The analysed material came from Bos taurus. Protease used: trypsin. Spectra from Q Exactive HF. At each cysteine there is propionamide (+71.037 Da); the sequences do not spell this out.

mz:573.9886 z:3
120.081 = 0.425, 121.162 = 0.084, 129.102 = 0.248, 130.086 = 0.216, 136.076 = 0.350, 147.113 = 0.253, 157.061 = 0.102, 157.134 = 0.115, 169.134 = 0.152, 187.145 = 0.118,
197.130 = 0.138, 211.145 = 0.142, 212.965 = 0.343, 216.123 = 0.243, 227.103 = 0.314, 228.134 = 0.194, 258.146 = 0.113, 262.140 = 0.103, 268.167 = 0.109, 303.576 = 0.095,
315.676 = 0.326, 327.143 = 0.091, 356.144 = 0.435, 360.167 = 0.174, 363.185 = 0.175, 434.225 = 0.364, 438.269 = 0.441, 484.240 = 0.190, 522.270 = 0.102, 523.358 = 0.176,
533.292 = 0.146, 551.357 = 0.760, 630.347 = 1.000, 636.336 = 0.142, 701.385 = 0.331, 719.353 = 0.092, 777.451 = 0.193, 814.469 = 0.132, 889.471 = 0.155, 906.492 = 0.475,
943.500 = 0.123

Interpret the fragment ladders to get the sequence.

With m/z 573.9886 and charge 3+, the precursor has a neutral mass of 1718.944 Da.

We read the y series from the C-terminus, starting from water plus a proton (19.018):
y1 147.113: +128.095 = K
y2 262.140: +115.027 = D
y3 363.185: +101.045 = T
y4 434.225: +71.040 = A
y5 533.292: +99.067 = V
y6 630.347: +97.055 = P
y7 701.385: +71.038 = A
y8 814.469: +113.084 = L/I
y9 943.500: +129.031 = E
From the last y ion to the intact peptide (MH+): 776.45 = a gap of unknown composition

b series, read from the N-terminus, starting from a proton (1.007):
b2 211.145: +210.138 = a mass that would fit L/I + P
b4 438.269: +227.124 = a mass that would fit A + R, or L/I + N, or Q + V
b5 551.357: +113.088 = L/I
b7 777.451: +226.094 = a mass that would fit E + P
b8 906.492: +129.041 = E

Together the steps give (210.138 Da)(227.124 Da)L(226.094 Da)ELAPVATDK, with each open stretch written as its mass. Read L as L or I.

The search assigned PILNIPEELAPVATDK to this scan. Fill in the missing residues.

The gap of 210.138 is PI, calculated 210.137.
The gap of 227.124 is LN, calculated 227.127.
The gap of 226.094 is PE, calculated 226.095.
Calculated mass 1718.945 Da; observed 1718.944 Da.

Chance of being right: 99%
Peak identities:
147.113: y1
262.140: y2
363.185: y3
434.225: y4
533.292: y5
630.347: y6
315.676: y6²⁺
701.385: y7
814.469: y8
943.500: y9
211.145: b2
438.269: b4
551.357: b5
777.451: b7
906.492: b8
129.102: y1-H2O
130.086: y1-NH3
258.146: y5-H2O²⁺
889.471: b8-NH3
523.358: a5
169.134: int. PV-CO
197.130: int. PV
227.103: int. PE
228.134: int. LN
268.167: int. APV
356.144: int. PEE
484.240: int. PVATD